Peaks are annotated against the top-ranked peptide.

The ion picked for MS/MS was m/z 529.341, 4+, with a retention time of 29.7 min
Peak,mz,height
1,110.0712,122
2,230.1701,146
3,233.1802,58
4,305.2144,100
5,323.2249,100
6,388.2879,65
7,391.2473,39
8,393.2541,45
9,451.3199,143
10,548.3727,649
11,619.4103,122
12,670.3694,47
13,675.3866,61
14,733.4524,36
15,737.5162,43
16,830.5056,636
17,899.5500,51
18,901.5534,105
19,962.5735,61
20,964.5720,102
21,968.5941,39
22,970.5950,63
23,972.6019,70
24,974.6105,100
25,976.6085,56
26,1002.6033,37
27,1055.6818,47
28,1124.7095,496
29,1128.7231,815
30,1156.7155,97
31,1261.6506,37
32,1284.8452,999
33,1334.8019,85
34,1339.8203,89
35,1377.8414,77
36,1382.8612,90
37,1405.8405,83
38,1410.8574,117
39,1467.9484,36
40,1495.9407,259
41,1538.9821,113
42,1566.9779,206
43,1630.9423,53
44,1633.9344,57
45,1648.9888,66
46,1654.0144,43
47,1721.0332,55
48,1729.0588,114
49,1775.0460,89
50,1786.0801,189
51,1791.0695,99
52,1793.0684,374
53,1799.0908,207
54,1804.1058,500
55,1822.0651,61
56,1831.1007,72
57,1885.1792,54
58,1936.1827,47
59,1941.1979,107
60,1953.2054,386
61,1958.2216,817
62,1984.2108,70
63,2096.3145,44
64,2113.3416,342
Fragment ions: 305.21: cleaved tag | 451.32: y1 | 548.37: y2 | 619.41: y3 | 733.45: y4 | 737.52: b1 | 830.51: y5 | 1284.85: b3 | 1377.84: y7 | 1467.95: a5 | 1495.94: b5 | 1538.98: a6 | 1566.98: b6
Plausible peptides:
  [+304.2071]-K[+304.2071]K[+304.2071]DPNAPK[+304.2071] 99%
PTMs: a TMTpro tag on the N-terminus, a TMTpro tag on K1, a TMTpro tag on K2 and a TMTpro tag on K8 | Share of listed intensity explained: 32% | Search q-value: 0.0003 | Measured neutral mass: 2113.335 Da | Order taken from the database: K2-D3

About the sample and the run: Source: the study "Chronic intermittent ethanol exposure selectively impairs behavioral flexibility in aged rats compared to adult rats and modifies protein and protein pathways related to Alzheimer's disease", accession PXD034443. The sample comes from Rattus norvegicus. For digestion, trypsin was used. Spectrometer: Q Exactive HF.